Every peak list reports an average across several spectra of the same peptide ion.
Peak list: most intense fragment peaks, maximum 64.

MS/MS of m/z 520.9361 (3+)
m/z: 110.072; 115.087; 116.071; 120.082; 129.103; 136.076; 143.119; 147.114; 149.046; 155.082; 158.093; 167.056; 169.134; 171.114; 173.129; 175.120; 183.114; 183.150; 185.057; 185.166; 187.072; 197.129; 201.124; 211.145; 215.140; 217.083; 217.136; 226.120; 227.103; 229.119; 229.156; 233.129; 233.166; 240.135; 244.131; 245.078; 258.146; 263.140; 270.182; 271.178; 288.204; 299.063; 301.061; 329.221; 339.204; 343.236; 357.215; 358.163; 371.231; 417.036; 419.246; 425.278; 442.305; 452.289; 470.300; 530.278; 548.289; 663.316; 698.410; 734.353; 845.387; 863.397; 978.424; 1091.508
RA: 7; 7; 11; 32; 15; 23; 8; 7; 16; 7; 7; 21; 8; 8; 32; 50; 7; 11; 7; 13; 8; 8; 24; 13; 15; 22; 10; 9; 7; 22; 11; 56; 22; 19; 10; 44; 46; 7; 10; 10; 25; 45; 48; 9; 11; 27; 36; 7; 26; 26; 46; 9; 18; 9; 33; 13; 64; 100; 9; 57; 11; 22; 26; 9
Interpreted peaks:
y1 175.120
y2 288.204
y3 419.246
y4 548.289
y5 663.316
y6 734.353
y7 863.397
y8 978.424
y9 1091.508
b2 201.124
b3 258.146
b4 371.231
b5 470.300
b7 698.410
y1-NH3 158.093
y2-NH3 271.178
y4-H2O 530.278
y7-H2O 845.387
b2-H2O 183.114
b3-H2O 240.135
b5-H2O 452.289
a2 173.129
a4 343.236
a5 442.305
int GL-CO 143.119
int GL 171.114
int AD 187.072
int DE-CO 217.083
int LD 229.119
int DE 245.078
int GLV 270.182
int SGLV 357.215
int LDE 358.163
Leading candidate: LSGLVLDEADEMLR [99%]
Modified residues: none | Molecular formula: C66H113N17O24S | Explained intensity: 63% | Bond coverage: 12 of 13 | Protein match: ATP-dependent RNA helicase DeaD (deaD, P0A9P6) | Residues: 150-163 | Taxon: Escherichia coli | Order taken from the database: L1-S2

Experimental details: The sample was sourced from Escherichia coli. The data were collected using HCD fragmentation.